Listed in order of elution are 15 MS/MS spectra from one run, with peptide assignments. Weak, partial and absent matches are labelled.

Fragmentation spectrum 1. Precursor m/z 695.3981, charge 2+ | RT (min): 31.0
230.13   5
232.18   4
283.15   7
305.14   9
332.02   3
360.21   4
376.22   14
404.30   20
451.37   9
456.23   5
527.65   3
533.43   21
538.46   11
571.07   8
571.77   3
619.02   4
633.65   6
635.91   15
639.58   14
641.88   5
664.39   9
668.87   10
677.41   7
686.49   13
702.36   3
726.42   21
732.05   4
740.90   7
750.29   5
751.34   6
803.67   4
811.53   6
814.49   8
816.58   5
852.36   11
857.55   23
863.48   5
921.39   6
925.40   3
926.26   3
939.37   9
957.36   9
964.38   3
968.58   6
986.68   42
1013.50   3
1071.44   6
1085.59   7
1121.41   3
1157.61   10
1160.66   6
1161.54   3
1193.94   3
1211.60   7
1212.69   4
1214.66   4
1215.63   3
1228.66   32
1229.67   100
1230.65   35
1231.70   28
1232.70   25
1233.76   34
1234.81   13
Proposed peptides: {"[+304.2071]-VEMSTSK[+304.2071]": "very strong"}
Ions assigned: 376.22: a1+; 404.30: b1+; 451.37: y1+; 533.43: b2+; 538.46: y2+; 639.58: y3+; 664.39: b3+; 686.49: precursor-H2O++; 726.42: y4+; 751.34: b4+; 852.36: b5+; 857.55: y5+; 921.39: b6-H2O+; 939.37: b6+; 968.58: y6-H2O+; 986.68: y6+

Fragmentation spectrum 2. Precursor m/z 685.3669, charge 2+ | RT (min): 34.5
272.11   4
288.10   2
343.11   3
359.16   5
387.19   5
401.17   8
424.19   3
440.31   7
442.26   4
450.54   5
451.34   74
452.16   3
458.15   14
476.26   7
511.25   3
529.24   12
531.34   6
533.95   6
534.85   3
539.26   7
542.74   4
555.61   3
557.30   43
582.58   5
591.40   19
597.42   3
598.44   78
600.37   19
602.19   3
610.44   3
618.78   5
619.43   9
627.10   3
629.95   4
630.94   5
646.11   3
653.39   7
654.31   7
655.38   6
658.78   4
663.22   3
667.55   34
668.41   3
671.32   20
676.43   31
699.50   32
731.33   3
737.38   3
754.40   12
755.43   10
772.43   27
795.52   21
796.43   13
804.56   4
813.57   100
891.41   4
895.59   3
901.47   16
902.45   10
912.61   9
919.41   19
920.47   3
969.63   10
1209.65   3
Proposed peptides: {"AVDDGVNTFK[+304.2071]": "very strong"}
Protein match: T-complex protein 1 subunit theta (CCT8, P50990); Residues: 391-400
Ions assigned: 401.17: b4+; 440.31: b5-H2O+; 451.34: y1+; 452.16: y1+ 13C; 458.15: b5+; 539.26: b6-H2O+; 557.30: b6+; 591.40: y8-H2O++; 598.44: y2+; 600.37: y8++; 653.39: b7-H2O+; 671.32: b7+; 676.43: precursor-H2O++; 699.50: y3+; 754.40: b8-H2O+; 772.43: b8+; 795.52: y4-H2O+; 796.43: y4-H2O+ 13C; 813.57: y4+; 895.59: y5-NH3+; 901.47: b9-H2O+; 912.61: y5+; 919.41: b9+; 920.47: b9+ 13C; 969.63: y6+

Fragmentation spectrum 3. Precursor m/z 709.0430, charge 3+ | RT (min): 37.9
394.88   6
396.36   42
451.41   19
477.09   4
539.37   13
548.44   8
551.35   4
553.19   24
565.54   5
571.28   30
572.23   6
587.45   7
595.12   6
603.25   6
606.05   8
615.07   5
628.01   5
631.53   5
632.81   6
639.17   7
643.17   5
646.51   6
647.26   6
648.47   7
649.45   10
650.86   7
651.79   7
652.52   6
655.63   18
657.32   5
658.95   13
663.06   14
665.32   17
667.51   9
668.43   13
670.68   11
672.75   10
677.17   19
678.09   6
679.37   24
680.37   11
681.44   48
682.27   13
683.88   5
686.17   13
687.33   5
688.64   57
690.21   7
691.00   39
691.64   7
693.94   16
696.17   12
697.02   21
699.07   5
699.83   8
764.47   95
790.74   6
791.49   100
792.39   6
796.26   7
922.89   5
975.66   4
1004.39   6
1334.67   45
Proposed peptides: {"[+304.2071]-FSPGAPGGSGSQPN[+0.9840]QK[+304.2071]": "weak", "[+304.2071]-FSPGAPGGSGSQPNQ[+0.9840]K[+304.2071]": "very weak"}
Positional isomers that this scan does not fully resolve.
Ions assigned under the best match: 396.36: y4++; 451.41: y1+; 539.37: b2+; 551.35: b10-H2O++; 632.81: y10++; 658.95: b12-H2O++; 681.44: y11++; 764.47: b5+; 791.49: y4+; 792.39: y4+ 13C; 975.66: b8+; 1334.67: b12+

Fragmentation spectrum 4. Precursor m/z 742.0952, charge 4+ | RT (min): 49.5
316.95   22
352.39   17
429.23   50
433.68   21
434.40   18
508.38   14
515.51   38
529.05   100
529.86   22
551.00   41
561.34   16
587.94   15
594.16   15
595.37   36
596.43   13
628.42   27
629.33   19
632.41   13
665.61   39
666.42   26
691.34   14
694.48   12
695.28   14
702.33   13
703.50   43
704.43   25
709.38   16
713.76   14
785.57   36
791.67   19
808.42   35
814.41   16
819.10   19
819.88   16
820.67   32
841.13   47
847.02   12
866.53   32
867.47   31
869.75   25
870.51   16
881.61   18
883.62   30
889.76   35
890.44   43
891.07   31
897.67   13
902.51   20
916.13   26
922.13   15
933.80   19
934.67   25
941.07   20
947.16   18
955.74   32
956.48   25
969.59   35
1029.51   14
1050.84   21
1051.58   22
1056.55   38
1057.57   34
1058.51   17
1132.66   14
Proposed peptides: {"[+304.2071]-QQAAYYAQTS[+79.9663]PQGMPQHPPAPQGQ": "strong"}
Protein match: Far upstream element-binding protein 1 (FUBP1, Q96AE4); Residues: 621-644
Ions assigned: 429.23: y4+; 529.05: y10++; 561.34: b2+; 632.41: b3+; 694.48: y7+; 703.50: b4+; 704.43: b4+ 13C; 814.41: y8-NH3+; 819.10: y15++; 820.67: y16-H3PO4++; 841.13: b13-H3PO4++; 866.53: b5+; 869.75: y16++; 889.76: b13++; 933.80: y17++; 955.74: b14++; 1029.51: b6+; 1050.84: y19++; 1056.55: y10+

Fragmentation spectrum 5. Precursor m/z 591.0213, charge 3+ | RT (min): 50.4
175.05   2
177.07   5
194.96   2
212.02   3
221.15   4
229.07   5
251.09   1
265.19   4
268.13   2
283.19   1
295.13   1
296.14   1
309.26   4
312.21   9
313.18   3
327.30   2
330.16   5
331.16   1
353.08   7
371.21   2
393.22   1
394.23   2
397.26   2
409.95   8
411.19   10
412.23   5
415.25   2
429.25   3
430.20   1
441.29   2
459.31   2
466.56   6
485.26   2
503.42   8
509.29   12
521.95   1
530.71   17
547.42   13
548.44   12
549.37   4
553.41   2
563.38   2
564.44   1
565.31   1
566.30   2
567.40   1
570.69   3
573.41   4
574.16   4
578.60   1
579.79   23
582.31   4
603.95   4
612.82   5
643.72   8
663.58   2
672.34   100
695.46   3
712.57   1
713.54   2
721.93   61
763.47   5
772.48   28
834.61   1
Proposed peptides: {"NNTVGLIQLNRPK[+304.2071]": "very strong"}
Protein match: Enoyl-CoA hydratase, mitochondrial (ECHS1, P30084); Residues: 44-56
Ions assigned: 212.02: b2-NH3+; 229.07: b2+; 312.21: b3-H2O+; 330.16: b3+; 409.95: y4++; 411.19: b4-H2O+; 429.25: b4+; 430.20: b4+ 13C; 530.71: y6++; 547.42: y12-H2O+++ or y12-NH3+++; 643.72: y8++; 672.34: y9++; 721.93: y10++; 772.48: y11++

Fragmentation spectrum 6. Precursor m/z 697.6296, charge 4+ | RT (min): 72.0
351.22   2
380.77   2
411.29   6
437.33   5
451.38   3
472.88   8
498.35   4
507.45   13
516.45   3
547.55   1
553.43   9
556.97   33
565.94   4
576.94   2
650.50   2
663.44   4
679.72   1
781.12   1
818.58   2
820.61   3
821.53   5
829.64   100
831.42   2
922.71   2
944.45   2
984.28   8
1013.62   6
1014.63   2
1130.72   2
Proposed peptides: no peptide assigned

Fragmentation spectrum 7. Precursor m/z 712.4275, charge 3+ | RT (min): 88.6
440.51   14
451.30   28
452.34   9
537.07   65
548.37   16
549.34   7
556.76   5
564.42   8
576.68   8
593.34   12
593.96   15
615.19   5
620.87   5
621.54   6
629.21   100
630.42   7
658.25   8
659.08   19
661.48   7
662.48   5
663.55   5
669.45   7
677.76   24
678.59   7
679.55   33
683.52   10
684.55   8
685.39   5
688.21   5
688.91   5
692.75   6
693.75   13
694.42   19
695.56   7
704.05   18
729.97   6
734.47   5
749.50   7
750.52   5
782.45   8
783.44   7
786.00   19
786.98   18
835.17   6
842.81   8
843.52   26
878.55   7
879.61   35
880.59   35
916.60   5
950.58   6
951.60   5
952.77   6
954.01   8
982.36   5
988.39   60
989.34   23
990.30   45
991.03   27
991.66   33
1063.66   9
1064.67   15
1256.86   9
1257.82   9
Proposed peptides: {"[+304.2071]-YK[+304.2071]GDLAPLW[+31.9898]K[+304.2071]": "strong"}
Protein match: Regulator of nonsense transcripts 1 (UPF1, Q92900); Residues: 377-386
Ions assigned: 440.51: y4++; 451.30: y1+; 452.34: y1+ 13C; 537.07: b4++; 593.34: b5++; 629.21: b6++; 669.45: y2+; 677.76: b7++; 782.45: y3+; 879.61: y4+; 950.58: y5+; 1063.66: y6+; 1256.86: b6+

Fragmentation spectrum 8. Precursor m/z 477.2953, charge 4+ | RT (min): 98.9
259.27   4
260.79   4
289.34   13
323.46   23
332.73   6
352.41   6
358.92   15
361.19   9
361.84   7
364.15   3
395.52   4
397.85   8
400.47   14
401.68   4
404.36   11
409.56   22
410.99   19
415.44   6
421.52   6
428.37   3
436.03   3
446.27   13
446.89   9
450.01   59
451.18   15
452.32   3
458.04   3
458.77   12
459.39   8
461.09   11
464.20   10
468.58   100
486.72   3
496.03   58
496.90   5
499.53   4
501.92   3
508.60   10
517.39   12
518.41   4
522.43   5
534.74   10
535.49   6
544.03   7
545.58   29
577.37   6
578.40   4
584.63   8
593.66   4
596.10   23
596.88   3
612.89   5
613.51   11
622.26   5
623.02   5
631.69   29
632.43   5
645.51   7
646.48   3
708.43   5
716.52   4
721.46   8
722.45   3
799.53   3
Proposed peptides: {"[+304.2071]-VLQATVVAVGSGS[-18.0106]K[+304.2071]": "strong", "[+304.2071]-VLQATVVAVGS[-18.0106]GSK[+304.2071]": "very weak"}
Positional isomers that this scan does not fully resolve.
Protein match: 10 kDa heat shock protein, mitochondrial (HSPE1, P61604); Residues: 41-54
Ions assigned under the best match: 289.34: y3++; 404.36: b1+; 410.99: y6++; 446.27: y7++; 496.03: y8++; 508.60: b7++; 517.39: b2+; 518.41: b2+ 13C; 545.58: y9++; 577.37: y3+; 596.10: y10++; 631.69: y11++; 645.51: b3+; 716.52: b4+; 721.46: y5+; 722.45: y5+ 13C; 799.53: b5-H2O+

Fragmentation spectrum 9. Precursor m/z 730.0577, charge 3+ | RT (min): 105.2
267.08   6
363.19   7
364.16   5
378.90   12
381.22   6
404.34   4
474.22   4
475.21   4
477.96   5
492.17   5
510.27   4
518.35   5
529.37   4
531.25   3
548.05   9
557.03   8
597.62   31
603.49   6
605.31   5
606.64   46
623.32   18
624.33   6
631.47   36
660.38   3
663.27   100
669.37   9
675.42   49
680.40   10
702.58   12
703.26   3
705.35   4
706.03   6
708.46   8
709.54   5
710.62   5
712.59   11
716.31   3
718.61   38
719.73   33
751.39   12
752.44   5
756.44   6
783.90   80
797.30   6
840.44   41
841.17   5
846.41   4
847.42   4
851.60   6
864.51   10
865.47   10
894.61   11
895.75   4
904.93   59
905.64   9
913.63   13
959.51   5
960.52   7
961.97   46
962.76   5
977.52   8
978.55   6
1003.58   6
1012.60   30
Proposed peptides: {"[+304.2071]-SHINPTGTVLLQLENTM[+15.9949]": "very strong"}
Protein match: Alpha-galactosidase A (GLA, P06280); Residues: 405-421
Ions assigned: 267.08: y2+; 363.19: y3-H2O+; 378.90: b4++; 381.22: y3+; 510.27: y4+; 529.37: b2+; 548.05: b8-H2O++; 557.03: b8++; 597.62: b9-H2O++; 605.31: y5-H2O+; 606.64: b9++; 623.32: y5+; 663.27: b10++; 751.39: y6+; 752.44: y6+ 13C; 756.44: b4+; 783.90: b12++; 840.44: b13++; 846.41: y7-H2O+; 864.51: y7+; 904.93: b14++; 961.97: b15++; 977.52: y8+; 978.55: y8+ 13C

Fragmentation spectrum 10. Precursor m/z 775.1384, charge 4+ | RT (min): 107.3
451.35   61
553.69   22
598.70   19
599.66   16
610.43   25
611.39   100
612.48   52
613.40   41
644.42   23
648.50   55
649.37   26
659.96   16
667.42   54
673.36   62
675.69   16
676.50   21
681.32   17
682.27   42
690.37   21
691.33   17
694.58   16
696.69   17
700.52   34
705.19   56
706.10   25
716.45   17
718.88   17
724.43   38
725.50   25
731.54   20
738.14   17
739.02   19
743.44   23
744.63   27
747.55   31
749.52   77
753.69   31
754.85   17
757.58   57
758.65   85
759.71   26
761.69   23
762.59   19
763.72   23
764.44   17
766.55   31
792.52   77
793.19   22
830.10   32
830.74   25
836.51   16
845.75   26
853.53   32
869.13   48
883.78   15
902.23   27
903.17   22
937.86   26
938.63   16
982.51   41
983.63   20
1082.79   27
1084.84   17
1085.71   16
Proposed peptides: {"[+304.2071]-C[+57.0215]EAFGW[+31.9898]HAIIVDGHSVEELC[+57.0215]K[+304.2071]": "strong"}
Protein match: Transketolase (TKT, P29401); Residues: 206-226
Ions assigned: 451.35: y1+; 611.39: y2+; 612.48: y2+ 13C; 648.50: b8++; 724.43: y3+; 836.51: y4-NH3+ or y12-H2O++; 845.75: y12++; 853.53: y4+; 902.23: y13++; 937.86: y14++; 982.51: y5+; 983.63: y5+ 13C

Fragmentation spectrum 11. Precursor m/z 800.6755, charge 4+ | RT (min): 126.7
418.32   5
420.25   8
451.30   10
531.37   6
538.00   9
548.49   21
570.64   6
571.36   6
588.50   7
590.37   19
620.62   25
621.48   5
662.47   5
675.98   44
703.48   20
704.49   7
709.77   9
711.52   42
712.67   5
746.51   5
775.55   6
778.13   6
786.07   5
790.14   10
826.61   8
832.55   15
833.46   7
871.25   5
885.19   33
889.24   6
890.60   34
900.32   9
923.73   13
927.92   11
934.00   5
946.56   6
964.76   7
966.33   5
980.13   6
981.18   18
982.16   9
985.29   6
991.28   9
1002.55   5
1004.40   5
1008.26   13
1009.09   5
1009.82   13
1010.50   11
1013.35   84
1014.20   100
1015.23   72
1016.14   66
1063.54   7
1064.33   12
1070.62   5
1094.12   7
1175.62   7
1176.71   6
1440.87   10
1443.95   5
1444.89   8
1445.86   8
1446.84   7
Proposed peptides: {"[+304.2071]-DGLLENQTPEFFQDVC[+57.0215]K[+304.2071]PK[+304.2071] with a sodium ion in place of a proton (+21.982 Da); the site is not settled": "strong"}
Protein match: Fatty acid synthase (FASN, P49327); Residues: 1977-1995
Ions assigned: 420.25: b1+; 451.30: y1+; 531.37: y2-NH3+; 538.00: b7++; 548.49: y2+; 590.37: b3+; 620.62: y5++; 675.98: y11+++; 703.48: b4+; 704.49: b4+ 13C; 709.77: y12+++; 786.07: b11++; 790.14: y14+++; 832.55: b5+; 833.46: b5+ 13C; 889.24: y9++; 923.73: b13++; 927.92: y18+++; 946.56: b6+; 964.76: y10++; 981.18: b14++; 1013.35: y11++; 1063.54: y12++; 1175.62: b8+; 1176.71: b8+ 13C

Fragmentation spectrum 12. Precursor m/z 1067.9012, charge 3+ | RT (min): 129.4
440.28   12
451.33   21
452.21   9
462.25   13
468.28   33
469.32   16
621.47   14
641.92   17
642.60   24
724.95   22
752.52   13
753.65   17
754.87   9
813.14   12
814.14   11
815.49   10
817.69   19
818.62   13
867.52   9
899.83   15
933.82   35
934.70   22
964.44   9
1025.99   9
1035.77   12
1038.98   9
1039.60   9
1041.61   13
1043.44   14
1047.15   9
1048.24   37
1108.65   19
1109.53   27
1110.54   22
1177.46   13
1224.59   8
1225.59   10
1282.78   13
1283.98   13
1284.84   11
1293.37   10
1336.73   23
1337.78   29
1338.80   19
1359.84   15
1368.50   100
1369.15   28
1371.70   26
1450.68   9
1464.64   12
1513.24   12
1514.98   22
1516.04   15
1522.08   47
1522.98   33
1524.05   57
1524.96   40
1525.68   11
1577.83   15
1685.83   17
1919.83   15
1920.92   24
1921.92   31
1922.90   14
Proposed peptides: {"[+304.2071]-YPALTK[+304.2071]PENQDIDW[+3.9949]TLLEGETR": "very weak"}
Ions assigned: 440.28: a1+; 462.25: y4+; 468.28: b1+; 641.92: b6++; 817.69: y7+; 818.62: y7+ 13C; 933.82: b11++; 1108.65: y9+; 1282.78: b6+; 1283.98: y19++; 1336.73: y11+; 1919.83: y16+

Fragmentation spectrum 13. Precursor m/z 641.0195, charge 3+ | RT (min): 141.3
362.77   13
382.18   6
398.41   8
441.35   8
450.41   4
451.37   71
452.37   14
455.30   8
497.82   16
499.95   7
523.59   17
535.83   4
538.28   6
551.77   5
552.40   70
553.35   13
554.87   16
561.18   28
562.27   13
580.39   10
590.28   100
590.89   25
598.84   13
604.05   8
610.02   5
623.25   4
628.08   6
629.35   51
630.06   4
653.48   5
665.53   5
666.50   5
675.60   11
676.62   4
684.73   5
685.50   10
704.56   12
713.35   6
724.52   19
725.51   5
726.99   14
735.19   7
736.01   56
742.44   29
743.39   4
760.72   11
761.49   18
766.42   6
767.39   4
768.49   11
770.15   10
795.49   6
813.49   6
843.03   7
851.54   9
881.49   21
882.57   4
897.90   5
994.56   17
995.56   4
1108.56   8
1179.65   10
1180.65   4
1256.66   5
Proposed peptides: {"[+304.2071]-FQWDLNAW[+3.9949]TK[+304.2071]": "strong"}
Protein match: Transcription intermediary factor 1-beta (TRIM28, Q13263); Residues: 391-400
Ions assigned: 441.35: b4++; 451.37: y1+; 455.30: y5-H2O++; 497.82: b5++; 552.40: y2+; 553.35: y2+ 13C; 554.87: b6++; 580.39: b2+; 590.28: b7++; 685.50: b8++; 724.52: y3-H2O+; 742.44: y3+; 743.39: y3+ 13C; 766.42: b3+; 795.49: y4-H2O+; 813.49: y4+; 881.49: b4+; 882.57: b4+ 13C; 994.56: b5+; 995.56: b5+ 13C; 1108.56: b6+; 1179.65: b7+; 1180.65: b7+ 13C

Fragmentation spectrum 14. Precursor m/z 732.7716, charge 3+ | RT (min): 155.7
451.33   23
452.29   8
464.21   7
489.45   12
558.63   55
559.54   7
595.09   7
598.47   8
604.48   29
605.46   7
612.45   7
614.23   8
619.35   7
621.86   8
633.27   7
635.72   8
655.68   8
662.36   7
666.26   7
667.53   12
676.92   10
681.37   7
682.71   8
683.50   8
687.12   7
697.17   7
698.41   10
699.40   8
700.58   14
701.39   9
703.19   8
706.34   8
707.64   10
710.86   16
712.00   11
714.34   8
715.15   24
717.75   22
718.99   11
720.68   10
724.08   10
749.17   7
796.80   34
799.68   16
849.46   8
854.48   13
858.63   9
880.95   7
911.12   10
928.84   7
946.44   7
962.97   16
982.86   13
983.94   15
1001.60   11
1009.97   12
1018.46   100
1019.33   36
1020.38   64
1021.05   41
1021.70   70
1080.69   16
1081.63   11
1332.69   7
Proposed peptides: {"[+304.2071]-AIDLFTDAIK[+304.2071]LNPR as its M+1 isotope": "moderate", "[+304.2071]-AIDLFTDAIK[+304.2071]LN[+0.9840]PR": "very weak"}
Deamidation and a 13C precursor both add about 1 Da.
Ions assigned under the best match: 489.45: b2+; 558.63: y7++; 604.48: b3+; 605.46: b3+ 13C; 796.80: y11++; 854.48: y12++; 962.97: b12++; 1080.69: b7+; 1081.63: b7+ 13C

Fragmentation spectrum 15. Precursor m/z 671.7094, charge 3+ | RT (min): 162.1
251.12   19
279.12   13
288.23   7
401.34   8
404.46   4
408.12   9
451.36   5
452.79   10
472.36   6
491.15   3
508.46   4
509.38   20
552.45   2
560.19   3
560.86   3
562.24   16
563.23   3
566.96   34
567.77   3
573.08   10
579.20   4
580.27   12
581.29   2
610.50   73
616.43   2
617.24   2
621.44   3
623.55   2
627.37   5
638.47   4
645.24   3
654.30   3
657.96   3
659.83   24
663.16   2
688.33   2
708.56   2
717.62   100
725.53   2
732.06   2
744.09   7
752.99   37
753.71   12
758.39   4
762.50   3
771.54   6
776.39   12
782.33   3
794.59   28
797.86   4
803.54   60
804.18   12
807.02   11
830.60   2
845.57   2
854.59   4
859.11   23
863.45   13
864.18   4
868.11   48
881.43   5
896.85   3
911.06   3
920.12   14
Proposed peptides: {"DYETATLSDIK[+304.2071]ALIR": "very strong"}
Protein match: Alpha-actinin-4 (ACTN4, O43707); Residues: 440-454
Ions assigned: 251.12: a2+; 279.12: b2+; 288.23: y2+; 401.34: y3+; 408.12: b3+; 452.79: y5++; 472.36: y4+; 509.38: y6++ or b4+; 562.24: b5-H2O+; 563.23: b5-H2O+ 13C; 566.96: y7++; 580.27: b5+; 581.29: b5+ 13C; 610.50: y8++; 717.62: y10++; 752.99: y11++; 771.54: b11++; 776.39: b7-H2O+; 794.59: y12-H2O++ or b7+; 803.54: y12++; 807.02: b12++; 859.11: y13-H2O++; 863.45: b8-H2O+ or b13++; 868.11: y13++; 881.43: b8+; 920.12: b14++

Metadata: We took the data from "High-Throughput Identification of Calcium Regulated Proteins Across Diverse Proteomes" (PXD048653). The sample under study is from Homo sapiens. HEK293T lysate mixed with EGTA, CaCl2, MgCl2 or both, heated 42-62 °C, soluble fraction collected; reduced, alkylated, SP3 cleanup, LysC/trypsin digestion, TMTpro labelling, fractionation; Orbitrap Eclipse LC-MS/MS. Experimental condition: strain: HEK293T; material: cell lysate, soluble fraction after heating; treatment: thermal gradient 42-62 °C (PISA); fraction: 3. Protein cleavage by trypsin. Fragmentation was carried out by CID, with Orbitrap Eclipse as the instrument. The fragment scans are low resolution (about ±0.5 m/z).